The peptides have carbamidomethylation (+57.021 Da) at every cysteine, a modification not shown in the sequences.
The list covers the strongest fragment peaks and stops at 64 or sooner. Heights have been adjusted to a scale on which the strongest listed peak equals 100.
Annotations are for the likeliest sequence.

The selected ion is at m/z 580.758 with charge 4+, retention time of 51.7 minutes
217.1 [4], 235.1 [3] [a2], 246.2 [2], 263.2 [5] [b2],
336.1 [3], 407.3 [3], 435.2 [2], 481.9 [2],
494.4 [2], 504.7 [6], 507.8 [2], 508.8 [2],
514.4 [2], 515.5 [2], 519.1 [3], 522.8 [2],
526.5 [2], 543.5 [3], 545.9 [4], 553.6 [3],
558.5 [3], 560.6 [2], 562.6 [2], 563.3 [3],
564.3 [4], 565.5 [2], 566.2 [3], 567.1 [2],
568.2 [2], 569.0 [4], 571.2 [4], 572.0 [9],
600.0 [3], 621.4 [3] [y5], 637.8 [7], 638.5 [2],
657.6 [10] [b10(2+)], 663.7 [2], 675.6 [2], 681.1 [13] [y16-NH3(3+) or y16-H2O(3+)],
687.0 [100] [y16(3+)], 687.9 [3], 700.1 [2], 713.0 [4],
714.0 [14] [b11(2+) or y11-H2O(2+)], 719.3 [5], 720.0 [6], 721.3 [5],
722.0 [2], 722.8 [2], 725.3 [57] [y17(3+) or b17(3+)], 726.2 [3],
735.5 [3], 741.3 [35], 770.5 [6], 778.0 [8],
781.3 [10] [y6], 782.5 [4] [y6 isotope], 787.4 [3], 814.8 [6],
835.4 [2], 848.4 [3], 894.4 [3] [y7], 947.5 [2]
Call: FDFNTHNHYHIICEQCGK
Confidence: firm, 99%
Modifications: only the fixed ones
Intensity explained: 52%
Residues whose order the peaks leave open: F1-D2, F3-H10, E14-K18

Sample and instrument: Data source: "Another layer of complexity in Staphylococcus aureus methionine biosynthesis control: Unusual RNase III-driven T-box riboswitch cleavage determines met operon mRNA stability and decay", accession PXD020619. This sample is of Staphylococcus aureus subsp. aureus str. Newman origin. Proteins were cut into peptides with trypsin. Frag. method: CID. The fragment scans are low resolution (about ±0.5 m/z).